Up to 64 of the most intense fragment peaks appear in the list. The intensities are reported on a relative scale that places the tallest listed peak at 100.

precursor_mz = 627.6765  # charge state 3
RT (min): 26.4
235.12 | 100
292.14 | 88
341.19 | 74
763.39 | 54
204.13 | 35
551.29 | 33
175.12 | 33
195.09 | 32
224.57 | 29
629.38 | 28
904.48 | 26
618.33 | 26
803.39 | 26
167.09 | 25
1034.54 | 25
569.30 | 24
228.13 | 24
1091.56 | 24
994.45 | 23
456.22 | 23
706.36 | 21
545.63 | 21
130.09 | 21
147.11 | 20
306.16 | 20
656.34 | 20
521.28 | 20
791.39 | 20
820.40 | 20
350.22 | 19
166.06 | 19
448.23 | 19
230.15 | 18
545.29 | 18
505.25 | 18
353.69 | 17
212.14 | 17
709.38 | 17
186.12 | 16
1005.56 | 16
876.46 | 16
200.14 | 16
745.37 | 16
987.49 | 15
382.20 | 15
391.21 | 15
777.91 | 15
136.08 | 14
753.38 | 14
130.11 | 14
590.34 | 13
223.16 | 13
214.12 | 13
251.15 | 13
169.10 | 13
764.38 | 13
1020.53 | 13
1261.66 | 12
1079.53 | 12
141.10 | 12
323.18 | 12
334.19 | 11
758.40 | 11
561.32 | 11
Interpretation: TKPH(cam)VNIGTIGHIDHGK, medium; alternatively (cam)-TKPHVNIGTIGHIDHGK, very low
Precursor neutral mass: 1880.008 Da
Explained peaks for the first candidate:
- y1-17, 130.09
- y1, 147.11
- y2-18, 186.12
- y2, 204.13
- b2-18, 212.14
- b2, 230.15
- y3-18, 323.18
- y3, 341.19
- y6(2+), 353.69
- y7(2+), 382.20
- PH(cam)V internal, 391.21
- y4, 456.22
- PH(cam)VN internal, 505.25
- b4, 521.28
- y5-18, 551.29
- y5, 569.30
- PH(cam)VNI internal, 618.33
- y6, 706.36
- y7-18, 745.37
- y7, 763.39
- y14(2+), 777.91
- y8, 876.46
- b8, 904.48
- b9, 1005.56
- y10, 1034.54
- y12, 1261.66

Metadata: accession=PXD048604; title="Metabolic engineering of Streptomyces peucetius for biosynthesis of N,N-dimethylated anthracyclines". The sample under study is from Streptomyces peucetius subsp. caesius. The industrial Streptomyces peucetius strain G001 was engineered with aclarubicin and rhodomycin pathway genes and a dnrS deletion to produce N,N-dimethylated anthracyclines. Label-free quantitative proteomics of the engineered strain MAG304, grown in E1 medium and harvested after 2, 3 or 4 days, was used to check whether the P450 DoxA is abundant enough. Proteins were digested with trypsin. Recorded with HCD fragmentation (instrument: Q Exactive HF).